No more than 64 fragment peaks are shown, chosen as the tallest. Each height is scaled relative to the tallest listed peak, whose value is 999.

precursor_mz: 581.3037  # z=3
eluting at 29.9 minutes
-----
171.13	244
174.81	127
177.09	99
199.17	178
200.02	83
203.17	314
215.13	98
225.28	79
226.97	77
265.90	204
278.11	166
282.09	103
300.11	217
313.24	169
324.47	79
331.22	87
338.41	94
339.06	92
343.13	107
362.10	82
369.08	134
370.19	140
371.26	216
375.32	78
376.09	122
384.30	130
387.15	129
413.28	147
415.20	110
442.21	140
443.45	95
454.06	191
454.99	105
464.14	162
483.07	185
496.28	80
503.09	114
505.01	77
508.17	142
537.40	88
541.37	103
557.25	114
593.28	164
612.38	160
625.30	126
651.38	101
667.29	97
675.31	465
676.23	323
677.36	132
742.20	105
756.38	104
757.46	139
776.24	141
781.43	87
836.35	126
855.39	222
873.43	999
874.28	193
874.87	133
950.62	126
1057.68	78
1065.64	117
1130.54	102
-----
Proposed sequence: SDALGLQAIPTPSDAASK
Confidence in the match: high
PTMs: none
Chemical formula: C74H124N20O28
Calculated monoisotopic mass: 1740.8894 Da
Matched intensity: 32%
Cleavages seen: 9 of 17
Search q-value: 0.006
Taxon: Chlamydomonas reinhardtii
Stretches of unproven order: S1-D2, A3-L4, G5-L6, P12-D14, A15-K18
Peak identities:
-----
171.13	244 = ?
174.81	127 = ?
177.09	99 = ?
199.17	178 = ?
200.02	83 = ?
203.17	314 = b(2)
215.13	98 = ?
225.28	79 = ?
226.97	77 = ?
265.90	204 = ?
278.11	166 = ?
282.09	103 = ?
300.11	217 = ?
313.24	169 = ?
324.47	79 = ?
331.22	87 = ?
338.41	94 = y(7)^2+
339.06	92 = ?
343.13	107 = ?
362.10	82 = ?
369.08	134 = b(4)-H2O
370.19	140 = ?
371.26	216 = ?
375.32	78 = ?
376.09	122 = y(4)
384.30	130 = ?
387.15	129 = b(4)
413.28	147 = ?
415.20	110 = ?
442.21	140 = ?
443.45	95 = ?
454.06	191 = ?
454.99	105 = ?
464.14	162 = ?
483.07	185 = ?
496.28	80 = ?
503.09	114 = ?
505.01	77 = ?
508.17	142 = ?
537.40	88 = ?
541.37	103 = ?
557.25	114 = b(6)
593.28	164 = y(12)^2+
612.38	160 = ?
625.30	126 = ?
651.38	101 = ?
667.29	97 = b(7)-H2O
675.31	465 = y(7)
676.23	323 = ?
677.36	132 = ?
742.20	105 = ?
756.38	104 = b(8)
757.46	139 = ?
776.24	141 = y(8)
781.43	87 = ?
836.35	126 = ?
855.39	222 = ?
873.43	999 = y(9)
874.28	193 = y(9) iso1
874.87	133 = ?
950.62	126 = ?
1057.68	78 = y(11)
1065.64	117 = ?
1130.54	102 = ?
-----

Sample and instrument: Organism(s): Chlamydomonas reinhardtii. The sample: material: cells; genotype: expressing Venus-3xFLAG-tagged chloroplast protein; treatment: anti-FLAG affinity purification; medium: TP medium, air bubbling, 150 umol photons m-2 s-1 light; extract: FLAG pull-down eluate, in-gel tryptic digest. Digest: trypsin. Spectra were acquired on Orbitrap Fusion Lumos. Low-resolution MS/MS; allow 0.5 m/z on fragment masses.